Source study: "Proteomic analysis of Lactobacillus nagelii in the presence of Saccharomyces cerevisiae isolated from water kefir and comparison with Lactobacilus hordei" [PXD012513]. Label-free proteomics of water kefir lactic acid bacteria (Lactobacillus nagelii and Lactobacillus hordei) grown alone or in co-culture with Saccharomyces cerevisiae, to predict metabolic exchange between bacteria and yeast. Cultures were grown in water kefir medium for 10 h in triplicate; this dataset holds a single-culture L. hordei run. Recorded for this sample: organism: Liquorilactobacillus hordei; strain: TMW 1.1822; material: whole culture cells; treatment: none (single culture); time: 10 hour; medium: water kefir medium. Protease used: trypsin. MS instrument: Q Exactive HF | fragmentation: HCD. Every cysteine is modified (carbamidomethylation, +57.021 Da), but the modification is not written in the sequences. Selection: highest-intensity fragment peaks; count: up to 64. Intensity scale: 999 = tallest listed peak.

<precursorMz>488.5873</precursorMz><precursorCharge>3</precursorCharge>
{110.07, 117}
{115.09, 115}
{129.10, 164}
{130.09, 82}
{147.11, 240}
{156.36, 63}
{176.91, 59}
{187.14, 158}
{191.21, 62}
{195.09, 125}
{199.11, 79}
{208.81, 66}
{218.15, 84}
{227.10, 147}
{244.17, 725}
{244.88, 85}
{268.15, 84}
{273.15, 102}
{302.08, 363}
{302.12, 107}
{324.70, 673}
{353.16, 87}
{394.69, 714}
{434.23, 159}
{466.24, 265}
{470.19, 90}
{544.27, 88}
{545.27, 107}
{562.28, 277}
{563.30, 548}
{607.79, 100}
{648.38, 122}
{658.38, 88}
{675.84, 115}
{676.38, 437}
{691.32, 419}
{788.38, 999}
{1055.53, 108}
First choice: LTGHGPLPEQDTAK
ID confidence: 0.99
Other contenders: nothing close
Formula: C63H102N18O22 | Matched intensity: 76% | Bonds covered: 10 of 13 | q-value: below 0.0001 | Taxon: Liquorilactobacillus hordei | Neutral mass: 1462.740 Da | Stretches of unproven order: T2-H4, D11-T12
Identified fragments: imm. H = 110.07, y1-H2O = 129.10, y1-NH3 = 130.09, y1 = 147.11, a2 = 187.14, internal GH = 195.09, internal PE-CO = 199.11, y2 = 218.15, internal PE = 227.10, a3 = 244.17, b6-H2O²⁺ = 273.15, y7²⁺ = 394.69, y4 = 434.23, b5 = 466.24, y5-H2O = 544.27, y5 = 562.28, b6 = 563.30, a7 = 648.38, b7-H2O = 658.38, y13²⁺ = 675.84, b7 = 676.38, y6 = 691.32, y7 = 788.38, y10 = 1055.53